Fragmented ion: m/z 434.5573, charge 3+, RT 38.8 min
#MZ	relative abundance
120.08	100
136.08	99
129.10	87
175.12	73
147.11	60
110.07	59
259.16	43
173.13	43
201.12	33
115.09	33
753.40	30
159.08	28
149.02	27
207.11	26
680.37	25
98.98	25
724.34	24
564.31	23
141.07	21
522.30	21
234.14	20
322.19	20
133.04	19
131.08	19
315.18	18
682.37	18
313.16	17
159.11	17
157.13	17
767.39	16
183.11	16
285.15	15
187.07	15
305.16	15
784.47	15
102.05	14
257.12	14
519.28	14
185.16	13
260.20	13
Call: NSFSIAGNNHLK, highly likely, 90%
PTMs: none | Precursor mass error: -1.8 ppm | Backbone bonds with an ion: 4 of 11 | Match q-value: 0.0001 | From protein: PDZ domain-containing protein (A0A3Q0KF90) | Measured neutral mass: 1300.650 Da | Residues the ladder does not order: N1-I5, G7-H10
Fragment matches:
| m/z | ion |
|---|---|
| 110.07 | Imm-H |
| 120.08 | Imm-F |
| 129.10 | y1-H2O |
| 147.11 | y1 |
| 260.20 | y2 |
| 682.37 | y6 |
| 753.40 | y7 |

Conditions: Derived from Schistosoma mansoni. Sample conditions: material: male head; time: adult, 45 days after mouse infection; sex: male. Proteins were digested with trypsin.